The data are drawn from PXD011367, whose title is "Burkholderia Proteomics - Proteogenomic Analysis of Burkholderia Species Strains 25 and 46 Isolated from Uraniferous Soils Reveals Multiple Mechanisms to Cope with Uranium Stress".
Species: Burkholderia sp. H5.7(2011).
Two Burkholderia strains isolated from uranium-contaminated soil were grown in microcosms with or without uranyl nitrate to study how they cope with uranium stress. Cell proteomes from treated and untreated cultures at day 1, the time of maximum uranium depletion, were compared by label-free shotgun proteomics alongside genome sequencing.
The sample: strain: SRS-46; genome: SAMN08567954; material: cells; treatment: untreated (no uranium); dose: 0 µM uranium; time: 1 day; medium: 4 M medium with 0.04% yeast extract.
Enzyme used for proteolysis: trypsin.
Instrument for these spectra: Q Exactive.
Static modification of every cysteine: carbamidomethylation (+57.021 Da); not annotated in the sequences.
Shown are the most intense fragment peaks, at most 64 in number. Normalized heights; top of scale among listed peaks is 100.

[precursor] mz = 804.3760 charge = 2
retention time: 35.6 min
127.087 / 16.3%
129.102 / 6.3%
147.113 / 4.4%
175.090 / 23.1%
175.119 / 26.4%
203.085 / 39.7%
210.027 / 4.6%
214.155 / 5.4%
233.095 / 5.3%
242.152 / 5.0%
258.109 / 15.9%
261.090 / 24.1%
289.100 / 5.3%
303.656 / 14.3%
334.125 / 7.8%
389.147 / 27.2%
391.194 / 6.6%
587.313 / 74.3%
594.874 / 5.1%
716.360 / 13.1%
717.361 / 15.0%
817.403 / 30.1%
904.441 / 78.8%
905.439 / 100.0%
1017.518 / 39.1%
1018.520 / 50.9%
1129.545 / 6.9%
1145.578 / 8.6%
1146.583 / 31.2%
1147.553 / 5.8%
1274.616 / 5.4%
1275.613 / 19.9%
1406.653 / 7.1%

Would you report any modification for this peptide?
No.

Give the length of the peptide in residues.
Residues: 14.

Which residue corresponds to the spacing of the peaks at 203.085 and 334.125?
The separation is 131.040, consistent with methionine (M) at residue mass 131.040.

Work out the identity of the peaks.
{"y1": 175.119, "y3": 391.194, "y5": 587.313, "y6": 716.360, "y7": 817.403, "y8": 904.441, "y9": 1017.518, "y10": 1145.578, "y11": 1274.616, "b2": 203.085, "b3": 334.125, "a2": 175.090, "int(ME-CO)": 233.095, "int(EQ)": 258.109, "int(ME)": 261.090, "int(MEQ)": 389.147}

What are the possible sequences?
AMMEQLSTEPVTDR, 0.99

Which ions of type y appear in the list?
y1, y3, y5, y6, y7, y8, y9, y10 and y11.

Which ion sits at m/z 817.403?
The identity of the m/z 817.403 peak is y7: the last 7 residues (TEPVTDR), charge 1+.

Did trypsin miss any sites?
No, none.

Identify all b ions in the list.
b2 and b3.